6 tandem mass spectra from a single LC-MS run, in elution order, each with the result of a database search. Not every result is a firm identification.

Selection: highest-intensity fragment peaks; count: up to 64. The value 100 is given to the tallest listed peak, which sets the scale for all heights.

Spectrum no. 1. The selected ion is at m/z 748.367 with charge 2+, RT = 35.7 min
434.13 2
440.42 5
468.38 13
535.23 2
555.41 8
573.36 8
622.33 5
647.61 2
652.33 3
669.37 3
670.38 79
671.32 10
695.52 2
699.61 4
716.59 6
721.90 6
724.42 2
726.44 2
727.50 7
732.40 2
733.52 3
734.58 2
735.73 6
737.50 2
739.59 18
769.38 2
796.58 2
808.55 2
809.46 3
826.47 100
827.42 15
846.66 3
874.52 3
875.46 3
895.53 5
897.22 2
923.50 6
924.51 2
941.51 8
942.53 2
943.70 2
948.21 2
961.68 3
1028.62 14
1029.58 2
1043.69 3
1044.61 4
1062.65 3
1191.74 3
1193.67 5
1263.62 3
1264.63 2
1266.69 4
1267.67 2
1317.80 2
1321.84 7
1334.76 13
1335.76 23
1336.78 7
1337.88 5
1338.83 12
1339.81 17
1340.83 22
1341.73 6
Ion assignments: 535.23: y4; 622.33: y5 +S; 826.47: y7 +GF; 941.51: y8 +N(+0.98); 1028.62: y9 +S; 468.38: b1 +(+304.21)-Y; 555.41: b2 +S; 670.38: b3 +N(+0.98); 727.50: b4 +G; 874.52: b5 +F; 961.68: b6 +S; 1062.65: b7 +T; 1193.67: b8 +M; 1321.84: b9 +Q; 808.55: y7-H2O; 809.46: y7-NH3; 923.50: y8-H2O; 652.33: b3-H2O; 1044.61: b7-H2O; 440.42: a1; 739.59: precursor-H2O(2+); 671.32: b3 M+1; 827.42: y7 M+1; 942.53: y8 M+1; 1029.58: y9 M+1
Rank 1: (+304.21)-YSN(+0.98)GFSTMQR
Confidence: very strong, 99%
Lower-ranked matches: n/a
Elemental formula: C58[13C]7H99N15[15N]2O21S | Monoisotopic mass: 1494.7098 Da | Protein's organism: Homo sapiens

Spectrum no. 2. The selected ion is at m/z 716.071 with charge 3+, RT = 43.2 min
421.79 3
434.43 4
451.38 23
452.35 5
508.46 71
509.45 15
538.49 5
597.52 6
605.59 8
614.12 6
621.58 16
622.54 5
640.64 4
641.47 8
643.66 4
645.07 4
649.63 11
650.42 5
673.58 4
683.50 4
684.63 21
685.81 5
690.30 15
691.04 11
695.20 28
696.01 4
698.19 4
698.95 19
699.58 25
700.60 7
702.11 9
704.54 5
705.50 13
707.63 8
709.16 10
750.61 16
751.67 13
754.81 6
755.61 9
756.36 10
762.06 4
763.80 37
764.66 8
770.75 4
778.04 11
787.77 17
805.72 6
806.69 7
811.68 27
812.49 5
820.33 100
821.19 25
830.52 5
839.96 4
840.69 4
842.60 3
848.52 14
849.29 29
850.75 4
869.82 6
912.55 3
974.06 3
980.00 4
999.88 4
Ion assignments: 451.38: y1 +K(+304.21); 508.46: y2 +G; 621.58: y3 +L; 750.61: y4 +E; 649.63: b8(2+); 698.95: b9(2+) +V; 763.80: b10(2+) +E; 820.33: b11(2+) +L; 434.43: y1-NH3; 848.52: b12(2+) or y12-H2O(2+); 452.35: y1 M+1; 509.45: y2 M+1; 622.54: y3 M+1
Rank 1: K(+304.21)LENC(+57.02)NYAVELGK(+304.21)
Confidence: weak, 60%
Lower-ranked matches: n/a

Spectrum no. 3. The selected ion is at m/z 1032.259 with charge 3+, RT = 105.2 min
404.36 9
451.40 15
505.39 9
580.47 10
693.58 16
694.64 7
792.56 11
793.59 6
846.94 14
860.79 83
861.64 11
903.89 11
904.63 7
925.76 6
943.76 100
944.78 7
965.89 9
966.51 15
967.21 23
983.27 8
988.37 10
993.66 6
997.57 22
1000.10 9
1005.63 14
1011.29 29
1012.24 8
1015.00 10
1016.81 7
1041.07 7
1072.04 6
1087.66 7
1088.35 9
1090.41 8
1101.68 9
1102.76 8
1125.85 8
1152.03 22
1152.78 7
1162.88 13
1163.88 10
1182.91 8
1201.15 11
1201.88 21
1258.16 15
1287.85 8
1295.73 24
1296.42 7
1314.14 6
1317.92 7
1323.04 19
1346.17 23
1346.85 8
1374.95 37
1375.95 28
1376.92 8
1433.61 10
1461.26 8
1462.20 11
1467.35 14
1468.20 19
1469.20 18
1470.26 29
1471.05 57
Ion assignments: 451.40: y1 +K(+304.21); 580.47: y2 +E; 693.58: y3 +L; 792.56: y4 +V; 997.57: y11(2+); 1090.41: y13(2+) +GQ; 1125.85: y14(2+) +A; 1182.91: y15(2+) +N; 1295.73: y17(2+) +PE; 1346.17: y18(2+) +T; 404.36: b1 +(+304.21)-V; 505.39: b2 +T; 1101.68: b8; 1287.85: b9 +W; 860.79: b10(2+) +K(+304.21); 966.51: b12(2+) +PD; 1087.66: b14(2+) +EL; 1201.88: b16(2+) +Q(+0.98)V; 1258.16: b17(2+) +L; 1323.04: b18(2+) +E; 1016.81: y6-H2O; 694.64: y3 M+1; 793.59: y4 M+1
Rank 1: (+304.21)-VTPENAGQWK(+304.21)PDELQ(+0.98)VLEK(+304.21)
Confidence: weak, 50%
Lower-ranked matches: (+304.21)-VTPENAGQWK(+304.21)PDELQVLEK(+304.21) via the M+1 peak - very weak, 30%; (+304.21)-VTPEN(+0.98)AGQWK(+304.21)PDELQVLEK(+304.21) - very weak, 5%; (+304.21)-VTPENAGQ(+0.98)WK(+304.21)PDELQVLEK(+304.21) - very weak, 5%
Deamidation and a 13C precursor both add about 1 Da.
Protein's organism: Homo sapiens

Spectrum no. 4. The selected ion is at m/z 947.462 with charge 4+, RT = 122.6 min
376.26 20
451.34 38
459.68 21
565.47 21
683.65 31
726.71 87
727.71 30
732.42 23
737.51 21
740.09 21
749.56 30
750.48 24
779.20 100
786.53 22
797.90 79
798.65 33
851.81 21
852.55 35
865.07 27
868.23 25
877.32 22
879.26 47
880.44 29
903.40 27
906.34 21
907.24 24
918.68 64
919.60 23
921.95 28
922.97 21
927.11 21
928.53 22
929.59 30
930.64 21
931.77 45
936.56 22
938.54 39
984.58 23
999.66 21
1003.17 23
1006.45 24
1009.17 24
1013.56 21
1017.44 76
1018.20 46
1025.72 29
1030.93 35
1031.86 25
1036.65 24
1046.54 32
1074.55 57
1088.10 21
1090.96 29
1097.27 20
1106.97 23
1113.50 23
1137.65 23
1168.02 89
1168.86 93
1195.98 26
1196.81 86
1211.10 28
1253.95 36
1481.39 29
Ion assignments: 451.34: y1 +K(+304.21); 565.47: y2 +N; 683.65: y10(2+); 740.09: y11(2+) +L; 879.26: y13(2+) +YD; 1017.44: y15(2+) +YL; 1090.96: y16(2+) +F; 1168.02: y18(2+) +PG; 1195.98: y19(2+) +G; 1253.95: y20(2+) +N(+0.98); 1137.65: y29(3+); 376.26: b1 +(+304.21)-A; 732.42: b5; 918.68: b7 +GE; 877.32: b15(2+); 1097.27: b18(2+) +YLY; 1211.10: b20(2+) +DL; 1481.39: b26(2+); 1006.45: b17-H2O(2+); 1088.10: b18-H2O(2+); 797.90: y19(3+) or y12(2+); 919.60: b7 M+1
Rank 1: (+304.21)-ASGPDGEC(+57.02)DSN(+0.98)GPGFYLYDLGSTHGTFLNK(+304.21) via the M+1 peak
Confidence: weak, 45%
Lower-ranked matches: (+304.21)-ASGPDGEC(+57.02)DSNGPGFYLYDLGSTHGTFLN(+0.98)K(+304.21) via the M+1 peak - very weak, 35%; (+304.21)-ASGPDGEC(+57.02)DSNGPGFYLYDLGSTHGTFLNK(+304.21) via the M+2 peak - very weak, 5%
Deamidation and a 13C precursor both add about 1 Da.
Protein's organism: Homo sapiens

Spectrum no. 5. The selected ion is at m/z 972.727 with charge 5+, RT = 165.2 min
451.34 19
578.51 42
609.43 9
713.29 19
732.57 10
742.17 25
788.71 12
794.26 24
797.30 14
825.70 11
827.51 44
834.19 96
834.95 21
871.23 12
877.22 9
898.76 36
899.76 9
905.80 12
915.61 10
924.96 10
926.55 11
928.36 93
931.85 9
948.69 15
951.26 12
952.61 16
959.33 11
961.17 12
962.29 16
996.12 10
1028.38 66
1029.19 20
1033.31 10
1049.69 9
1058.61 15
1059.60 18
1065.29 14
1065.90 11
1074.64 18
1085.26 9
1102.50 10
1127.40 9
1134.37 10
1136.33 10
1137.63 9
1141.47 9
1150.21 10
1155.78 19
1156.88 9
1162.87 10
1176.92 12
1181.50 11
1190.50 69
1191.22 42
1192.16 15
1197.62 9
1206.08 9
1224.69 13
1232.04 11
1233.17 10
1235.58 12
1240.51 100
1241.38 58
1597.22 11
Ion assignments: 451.34: y1 +K(+304.21); 609.43: y3 +SA; 1058.61: y8; 1155.78: y9 +P; 578.51: y9(2+); 742.17: y12(2+) +PET; 834.19: y14(2+) +PS; 898.76: y15(2+) +E; 1141.47: y19(2+); 1190.50: y20(2+) +P; 871.23: b10(2+); 1028.38: b13(2+) +SLN; 1134.37: b15(2+) +PD; 1240.51: b17(2+) +LV; 1137.63: y9-H2O; 1156.88: y9 M+1
Rank 1: (+304.21)-GK(+304.21)EIDLESIFSLNPDLVPDEEIEPSPETPPPPASSAK(+304.21) via the M+2 peak
Confidence: moderate, 80%
Lower-ranked matches: (+304.21)-GK(+304.21)EIDLESIFSLN(+0.98)PDLVPDEEIEPSPETPPPPASSAK(+304.21) via the M+1 peak - very weak, 10%
Deamidation and a 13C precursor both add about 1 Da.
Protein's organism: Homo sapiens

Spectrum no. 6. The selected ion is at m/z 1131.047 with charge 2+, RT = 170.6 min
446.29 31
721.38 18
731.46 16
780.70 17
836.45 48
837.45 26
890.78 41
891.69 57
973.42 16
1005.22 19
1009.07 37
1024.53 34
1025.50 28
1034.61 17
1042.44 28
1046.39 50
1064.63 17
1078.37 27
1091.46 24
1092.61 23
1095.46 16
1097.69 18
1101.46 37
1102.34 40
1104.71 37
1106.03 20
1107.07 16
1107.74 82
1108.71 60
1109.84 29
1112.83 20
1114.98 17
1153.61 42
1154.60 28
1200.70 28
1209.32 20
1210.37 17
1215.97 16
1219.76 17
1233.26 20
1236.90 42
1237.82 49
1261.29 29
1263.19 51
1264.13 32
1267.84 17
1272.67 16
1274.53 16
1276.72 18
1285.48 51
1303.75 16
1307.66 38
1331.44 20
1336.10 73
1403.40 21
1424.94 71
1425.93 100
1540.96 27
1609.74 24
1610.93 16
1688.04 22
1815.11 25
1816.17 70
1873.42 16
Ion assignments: -
Rank 1: none found

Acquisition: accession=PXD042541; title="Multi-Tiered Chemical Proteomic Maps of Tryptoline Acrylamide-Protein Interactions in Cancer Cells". Species sampled: Homo sapiens. Experimental condition: strain: Ramos; material: cells. Cleaved with trypsin. Peptides were fragmented with CID. Fragments were measured at unit resolution, so match them within 0.5 m/z.